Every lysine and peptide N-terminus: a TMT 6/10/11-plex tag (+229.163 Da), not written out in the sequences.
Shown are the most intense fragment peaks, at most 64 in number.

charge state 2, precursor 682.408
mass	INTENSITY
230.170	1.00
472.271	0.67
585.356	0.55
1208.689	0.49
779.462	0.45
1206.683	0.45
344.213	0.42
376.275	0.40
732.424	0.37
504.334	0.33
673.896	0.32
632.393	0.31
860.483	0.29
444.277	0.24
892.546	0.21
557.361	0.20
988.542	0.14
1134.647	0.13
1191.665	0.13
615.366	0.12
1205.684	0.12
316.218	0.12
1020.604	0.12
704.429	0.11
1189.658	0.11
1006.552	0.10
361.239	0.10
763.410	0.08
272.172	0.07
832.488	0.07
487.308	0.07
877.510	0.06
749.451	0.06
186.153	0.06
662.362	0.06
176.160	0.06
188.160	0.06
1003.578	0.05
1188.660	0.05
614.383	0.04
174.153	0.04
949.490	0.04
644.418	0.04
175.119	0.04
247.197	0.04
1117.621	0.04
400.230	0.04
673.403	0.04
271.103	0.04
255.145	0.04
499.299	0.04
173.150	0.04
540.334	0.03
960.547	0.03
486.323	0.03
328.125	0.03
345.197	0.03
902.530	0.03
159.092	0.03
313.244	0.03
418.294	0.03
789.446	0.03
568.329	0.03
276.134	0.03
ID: NQLFQQK
Posterior probability: 99%
Modifications: only the fixed ones | Formula: C56[13C]8H104N14[15N]2O16 | Share of listed intensity explained: 70% | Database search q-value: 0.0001 | Residues the ladder does not order: none
Fragment ions:
whole tag	230.170
b2	472.271
b3	585.356
y4	779.462
b1	344.213
y1	376.275
b4	732.424
y2	504.334
precursor-NH3 2+	673.896
y3	632.393
b5	860.483
a2	444.277
y5	892.546
a3	557.361
b6	988.542
y3-NH3	615.366
a1	316.218
y6	1020.604
a4	704.429
a5	832.488
y2-NH3	487.308
y6-NH3	1003.578
y3-H2O	614.383
precursor-H2O 2+	673.403
a6	960.547
y2-H2O	486.323
b3-NH3	568.329
FQ internal	276.134

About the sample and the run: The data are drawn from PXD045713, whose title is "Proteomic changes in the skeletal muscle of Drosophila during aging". The sample material stems from Drosophila melanogaster. Recorded for this sample: run type: fraction series; strain: w1118; material: thorax (skeletal muscle), male; mixed conditions: age 1 week and 8 weeks; fraction: 6. Digest: trypsin. Spectra from Orbitrap Fusion, fragmentation method HCD.